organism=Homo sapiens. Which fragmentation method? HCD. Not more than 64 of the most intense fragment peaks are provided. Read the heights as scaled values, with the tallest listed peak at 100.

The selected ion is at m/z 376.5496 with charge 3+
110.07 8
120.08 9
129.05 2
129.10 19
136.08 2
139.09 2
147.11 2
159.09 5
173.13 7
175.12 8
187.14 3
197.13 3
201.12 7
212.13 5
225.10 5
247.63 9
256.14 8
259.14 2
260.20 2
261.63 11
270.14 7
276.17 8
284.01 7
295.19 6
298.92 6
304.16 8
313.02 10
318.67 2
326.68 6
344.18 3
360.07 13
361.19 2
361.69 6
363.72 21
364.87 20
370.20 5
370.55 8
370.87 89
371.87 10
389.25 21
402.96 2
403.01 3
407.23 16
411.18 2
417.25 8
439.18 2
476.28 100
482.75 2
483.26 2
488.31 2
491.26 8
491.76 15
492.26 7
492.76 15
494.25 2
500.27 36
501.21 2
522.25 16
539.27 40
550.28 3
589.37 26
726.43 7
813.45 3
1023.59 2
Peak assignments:
| m/z | ion |
|---|---|
| 476.28 | y4 |
| 370.87 | p-NH3^3+ |
| 539.27 | b4 |
| 500.27 | y8^2+ |
| 589.37 | y5 |
| 389.25 | y3 |
| 363.72 | y6^2+ |
| 522.25 | b4-NH3 |
| 407.23 | y7^2+ |
| 491.76 | y8-NH3^2+ |
| 261.63 | b4-NH3^2+ |
| 175.12 | y1 |
| 491.26 | y8-H2O^2+ |
| 370.55 | p-H2O^3+ |
| 110.07 | imm. H |
| 276.17 | y2 |
| 726.43 | y6 |
| 270.14 | b4^2+ |
| 201.12 | int. LS |
| 173.13 | int. LS-CO |
| 326.68 | b5^2+ |
| 361.69 | b6-NH3^2+ |
| 295.19 | y5^2+ |
| 225.10 | int. SH |
| 159.09 | imm. W |
| 370.20 | b6^2+ |
| 813.45 | y7 |
| 411.18 | int. WSH |
| 259.14 | y2-NH3 |
| 361.19 | b6-H2O^2+ |
What it could be:
- KWSHLSLTR	99%
PTMs: none | Chemical formula: C51H82N16O13 | Calculated monoisotopic mass: 1126.6247 Da | Precursor error: +2.0 ppm | Explained intensity: 71% | Observed mass: 1126.627 Da